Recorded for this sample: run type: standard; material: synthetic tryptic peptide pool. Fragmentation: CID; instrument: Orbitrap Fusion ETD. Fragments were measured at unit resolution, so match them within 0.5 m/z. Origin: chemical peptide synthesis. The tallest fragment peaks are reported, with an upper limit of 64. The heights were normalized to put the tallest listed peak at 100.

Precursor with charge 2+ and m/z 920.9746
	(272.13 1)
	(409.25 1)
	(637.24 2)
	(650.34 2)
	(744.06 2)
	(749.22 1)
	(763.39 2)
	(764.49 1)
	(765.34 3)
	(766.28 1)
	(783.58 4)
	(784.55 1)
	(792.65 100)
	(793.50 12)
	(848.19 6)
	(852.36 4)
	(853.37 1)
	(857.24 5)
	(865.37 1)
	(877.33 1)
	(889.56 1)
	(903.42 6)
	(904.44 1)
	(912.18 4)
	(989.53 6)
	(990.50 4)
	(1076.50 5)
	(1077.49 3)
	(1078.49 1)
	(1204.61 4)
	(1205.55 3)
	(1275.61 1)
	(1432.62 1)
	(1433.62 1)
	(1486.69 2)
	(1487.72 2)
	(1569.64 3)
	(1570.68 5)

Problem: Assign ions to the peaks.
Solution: {"y2 +PR": 272.13, "y3 +H": 409.25, "y5 +QL": 650.34, "y6 +L": 763.39, "y8 +PE": 989.53, "y9 +S": 1076.50, "y11 +GA": 1204.61, "y15": 1486.69, "y16++ +P": 792.65, "y17++ +E": 857.24, "b8": 637.24, "b10 +GA": 765.34, "b11 +S": 852.36, "b16": 1432.62, "b17 +H": 1569.64, "y16-H2O++": 783.58, "b10 iso1": 766.28, "b11 iso1": 853.37, "y8 iso1": 990.50, "y9 iso1": 1077.49, "y11 iso1": 1205.55, "b16 iso1": 1433.62, "y15 iso1": 1487.72}

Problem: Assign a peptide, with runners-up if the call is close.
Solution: GAEPPGGAGASPELQLHPR
Conf.: 0.90